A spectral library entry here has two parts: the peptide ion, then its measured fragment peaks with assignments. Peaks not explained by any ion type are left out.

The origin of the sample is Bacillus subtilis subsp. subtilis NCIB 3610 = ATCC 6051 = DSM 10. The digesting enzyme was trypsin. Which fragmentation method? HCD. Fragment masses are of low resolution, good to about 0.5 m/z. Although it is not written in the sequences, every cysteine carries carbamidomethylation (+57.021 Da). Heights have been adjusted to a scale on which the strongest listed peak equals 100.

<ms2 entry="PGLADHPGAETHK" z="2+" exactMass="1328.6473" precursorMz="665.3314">
<peak_mz>268.11 284.10 339.18 385.22 454.30 591.19 592.09 642.26 739.34 740.33 876.27 877.40 991.35 1028.44 1062.52</peak_mz>
<intensity>51 30 23 28 55 58 13 16 100 24 19 12 14 21 15</intensity>
<ion>"b3" "y2" "b4" "y3" "b5" "b6" "b6 iso1" "y6" "y7" "y7 iso1" "y8" "y8 iso1" "y9" "b11-H2O" "y10"</ion>
</ms2>
P(correct): 99%

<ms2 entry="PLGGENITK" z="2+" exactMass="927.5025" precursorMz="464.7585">
<peak_mz>211.18 230.21 248.21 268.19 325.19 361.21 436.15 454.19 475.24 551.18 568.16 569.18 604.42 661.23 681.25 718.33 719.33 814.43 831.60</peak_mz>
<intensity>19 4 17 4 2 5 3 11 8 4 9 2 2 6 5 100 24 2 67</intensity>
<ion>"b2" "y2-H2O" "y2" "b3" "b4" "y3" "b5-H2O" "b5" "y4" "b6-NH3" "b6" "b6 iso1" "y5" "y6" "b7" "y7" "y7 iso1" "y8-NH3" "y8"</ion>
</ms2>
P(correct): 99%

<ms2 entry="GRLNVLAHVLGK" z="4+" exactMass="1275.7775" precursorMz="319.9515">
<peak_mz>204.12 214.09 221.08 277.18 299.22 312.78 317.17 327.10 369.18 416.19 441.16 442.15 540.22 553.18 554.23 624.28</peak_mz>
<intensity>50 60 7 72 19 72 43 23 22 46 100 15 16 20 6 15</intensity>
<ion>"y2" "b2" "b4++" "y5++" "a3 or y3-H2O" "y6++" "y3" "b3 or b6++" "y7++" "y4" "b4" "b4 iso1" "b5" "y5" "y5 iso1" "y6"</ion>
</ms2>
P(correct): 99%